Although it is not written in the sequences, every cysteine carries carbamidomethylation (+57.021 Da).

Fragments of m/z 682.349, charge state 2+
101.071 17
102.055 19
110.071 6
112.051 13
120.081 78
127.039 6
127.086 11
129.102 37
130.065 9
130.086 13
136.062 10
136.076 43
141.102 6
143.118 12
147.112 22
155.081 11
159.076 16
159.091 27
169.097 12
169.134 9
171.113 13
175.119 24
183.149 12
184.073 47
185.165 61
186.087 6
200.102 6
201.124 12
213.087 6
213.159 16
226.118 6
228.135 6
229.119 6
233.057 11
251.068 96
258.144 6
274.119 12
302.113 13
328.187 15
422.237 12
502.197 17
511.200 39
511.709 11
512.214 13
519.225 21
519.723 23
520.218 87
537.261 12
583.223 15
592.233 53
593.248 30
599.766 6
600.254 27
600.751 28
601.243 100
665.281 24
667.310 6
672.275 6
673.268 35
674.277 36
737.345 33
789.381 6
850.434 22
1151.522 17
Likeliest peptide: IVDWLAEDFQK (0.99)
Mods: none
Formula: C64H94N14O19
Intensity explained: 28%
Bonds covered: 7 of 10
Organism: Chlorella vulgaris
Order taken from the database: I1-V2, A6-E7, F9-Q10
Assigned peaks: 147.112 = y1; 422.237 = y3; 537.261 = y4; 737.345 = y6; 850.434 = y7; 1151.522 = y9; 213.159 = b2; 328.187 = b3; 129.102 = y1-H2O; 130.086 = y1-NH3; 258.144 = y2-NH3; 185.165 = a2; 101.071 = imm(Q); 102.055 = imm(E); 120.081 = imm(F); 159.091 = imm(W)

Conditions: Species sampled: Chlorella vulgaris. Pellets bead-homogenised in TRIS/NaCl/TCEP buffer with CHAPS rinse; acetone precipitation, TCEP reduction, iodoacetamide alkylation, trypsin digestion, C18 stage-tip desalting; nano-LC reversed-phase C18 245 min gradient on Q Exactive, DDA Top10 HCD, label-free. The sample: material: whole cells; treatment: spark discharge; extract: pellet; time: directly processed. The proteins were cleaved with trypsin. How were the spectra acquired? On Q Exactive, using HCD.